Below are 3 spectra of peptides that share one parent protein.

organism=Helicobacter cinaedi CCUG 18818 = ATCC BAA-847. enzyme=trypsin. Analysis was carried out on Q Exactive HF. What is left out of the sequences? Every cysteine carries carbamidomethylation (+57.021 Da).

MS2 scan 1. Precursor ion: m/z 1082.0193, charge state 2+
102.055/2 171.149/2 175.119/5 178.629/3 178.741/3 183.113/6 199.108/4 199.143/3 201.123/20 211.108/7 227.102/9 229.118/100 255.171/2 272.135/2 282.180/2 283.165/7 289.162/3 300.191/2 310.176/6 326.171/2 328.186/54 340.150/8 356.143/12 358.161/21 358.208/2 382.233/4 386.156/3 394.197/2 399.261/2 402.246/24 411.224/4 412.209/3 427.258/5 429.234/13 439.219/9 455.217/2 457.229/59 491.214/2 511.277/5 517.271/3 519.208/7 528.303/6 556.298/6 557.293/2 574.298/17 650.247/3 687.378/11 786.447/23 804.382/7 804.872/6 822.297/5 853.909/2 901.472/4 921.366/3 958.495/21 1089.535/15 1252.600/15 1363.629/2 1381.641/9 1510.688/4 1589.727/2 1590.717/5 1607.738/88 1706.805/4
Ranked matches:
1. VEVEVPEEYMGDVIGDLNR - high, 99%
Assigned peaks:
102.055/2 [immonium E] 171.149/2 [?] 175.119/5 [y(1)+] 178.629/3 [?] 178.741/3 [?] 183.113/6 [?] 199.108/4 [PE-CO internal] 199.143/3 [?] 201.123/20 [a(2)+] 211.108/7 [b(2)-H2O+] 227.102/9 [PE internal] 229.118/100 [b(2)+] 255.171/2 [?] 272.135/2 [y(2)-NH3+] 282.180/2 [?] 283.165/7 [?] 289.162/3 [y(2)+] 300.191/2 [a(3)+] 310.176/6 [b(3)-H2O+] 326.171/2 [EVP internal] 328.186/54 [b(3)+] 340.150/8 [EVE-H2O internal] 356.143/12 [PEE internal] 358.161/21 [EVE internal] 358.208/2 [?] 382.233/4 [?] 386.156/3 [?] 394.197/2 [?] 399.261/2 [?] 402.246/24 [y(3)+] 411.224/4 [?] 412.209/3 [?] 427.258/5 [?] 429.234/13 [a(4)+] 439.219/9 [b(4)-H2O+] 455.217/2 [EVPE internal] 457.229/59 [b(4)+] 491.214/2 [?] 511.277/5 [?] 517.271/3 [y(4)+] 519.208/7 [PEEY internal] 528.303/6 [a(5)+] 556.298/6 [b(5)+] 557.293/2 [?] 574.298/17 [y(5)+] 650.247/3 [PEEYM internal] 687.378/11 [y(6)+] 786.447/23 [y(7)+] 804.382/7 [?] 804.872/6 [?] 822.297/5 [?] 853.909/2 [y(15)++] 901.472/4 [y(8)+] 921.366/3 [?] 958.495/21 [y(9)+] 1089.535/15 [y(10)+] 1252.600/15 [y(11)+] 1363.629/2 [y(12)-H2O+] 1381.641/9 [y(12)+] 1510.688/4 [y(13)+] 1589.727/2 [b(14)+] 1590.717/5 [y(14)-NH3+] 1607.738/88 [y(14)+] 1706.805/4 [y(15)+]

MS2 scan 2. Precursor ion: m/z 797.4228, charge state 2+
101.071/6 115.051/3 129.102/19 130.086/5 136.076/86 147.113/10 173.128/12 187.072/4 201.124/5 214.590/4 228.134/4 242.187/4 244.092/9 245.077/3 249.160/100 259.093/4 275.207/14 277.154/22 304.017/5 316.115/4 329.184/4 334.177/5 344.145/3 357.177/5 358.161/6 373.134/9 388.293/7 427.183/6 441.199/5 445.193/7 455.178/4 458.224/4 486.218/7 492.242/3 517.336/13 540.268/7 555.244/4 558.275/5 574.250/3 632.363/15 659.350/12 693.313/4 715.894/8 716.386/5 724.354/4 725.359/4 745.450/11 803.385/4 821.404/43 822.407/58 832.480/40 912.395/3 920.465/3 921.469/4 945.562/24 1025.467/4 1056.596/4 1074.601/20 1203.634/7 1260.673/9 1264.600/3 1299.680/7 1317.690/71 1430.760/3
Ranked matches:
1. YLGGEELSIDEIKK - high, 99%
Assigned peaks:
101.071/6 [?] 115.051/3 [GG internal] 129.102/19 [y(1)-H2O+] 130.086/5 [y(1)-NH3+] 136.076/86 [immonium Y] 147.113/10 [y(1)+] 173.128/12 [LS-CO internal] 187.072/4 [GE internal] 201.124/5 [LS internal] 214.590/4 [?] 228.134/4 [LGG internal] 242.187/4 [IK internal] 244.092/9 [GGE internal] 245.077/3 [DE internal] 249.160/100 [a(2)+] 259.093/4 [EE internal] 275.207/14 [y(2)+] 277.154/22 [b(2)+] 304.017/5 [?] 316.115/4 [GEE internal] 329.184/4 [?] 334.177/5 [b(3)+] 344.145/3 [?] 357.177/5 [LGGE internal] 358.161/6 [IDE internal] 373.134/9 [GGEE internal] 388.293/7 [y(3)+] 427.183/6 [?] 441.199/5 [?] 445.193/7 [SIDE internal] 455.178/4 [?] 458.224/4 [?] 486.218/7 [?] 492.242/3 [?] 517.336/13 [y(4)+] 540.268/7 [?] 555.244/4 [?] 558.275/5 [?] 574.250/3 [?] 632.363/15 [y(5)+] 659.350/12 [y(12)++] 693.313/4 [?] 715.894/8 [y(13)++] 716.386/5 [?] 724.354/4 [?] 725.359/4 [?] 745.450/11 [y(6)+] 803.385/4 [?] 821.404/43 [?] 822.407/58 [?] 832.480/40 [y(7)+] 912.395/3 [?] 920.465/3 [?] 921.469/4 [?] 945.562/24 [y(8)+] 1025.467/4 [?] 1056.596/4 [y(9)-H2O+] 1074.601/20 [y(9)+] 1203.634/7 [y(10)+] 1260.673/9 [y(11)+] 1264.600/3 [?] 1299.680/7 [y(12)-H2O+] 1317.690/71 [y(12)+] 1430.760/3 [y(13)+]

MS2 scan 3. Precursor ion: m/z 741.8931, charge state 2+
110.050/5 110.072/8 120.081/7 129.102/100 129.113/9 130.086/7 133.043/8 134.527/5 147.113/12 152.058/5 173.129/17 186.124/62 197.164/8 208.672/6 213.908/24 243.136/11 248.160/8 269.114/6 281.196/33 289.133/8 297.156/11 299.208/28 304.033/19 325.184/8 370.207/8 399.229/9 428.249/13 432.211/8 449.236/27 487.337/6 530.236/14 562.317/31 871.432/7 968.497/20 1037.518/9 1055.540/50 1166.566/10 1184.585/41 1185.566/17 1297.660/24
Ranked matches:
1. GKLESGSYVLNSTK - high, 99%
Assigned peaks:
110.050/5 [?] 110.072/8 [?] 120.081/7 [?] 129.102/100 [y(1)-H2O+] 129.113/9 [?] 130.086/7 [y(1)-NH3+] 133.043/8 [?] 134.527/5 [?] 147.113/12 [y(1)+] 152.058/5 [?] 173.129/17 [?] 186.124/62 [b(2)+] 197.164/8 [?] 208.672/6 [?] 213.908/24 [?] 243.136/11 [LE internal] 248.160/8 [y(2)+] 269.114/6 [?] 281.196/33 [b(3)-H2O+] 289.133/8 [?] 297.156/11 [?] 299.208/28 [b(3)+] 304.033/19 [?] 325.184/8 [?] 370.207/8 [?] 399.229/9 [?] 428.249/13 [b(4)+] 432.211/8 [y(4)-NH3+] 449.236/27 [y(4)+] 487.337/6 [?] 530.236/14 [?] 562.317/31 [y(5)+] 871.432/7 [?] 968.497/20 [y(9)+] 1037.518/9 [y(10)-H2O+] 1055.540/50 [y(10)+] 1166.566/10 [y(11)-H2O+] 1184.585/41 [y(11)+] 1185.566/17 [?] 1297.660/24 [y(12)+]

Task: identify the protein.
Elongation factor G (fusA, A0AAI8MNR2).

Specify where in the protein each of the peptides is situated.
YLGGEELSIDEIKK (230-243), GKLESGSYVLNSTK (333-346), VEVEVPEEYMGDVIGDLNR (607-625).

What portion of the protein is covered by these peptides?
Covered: 47 of 692 residues = 7%.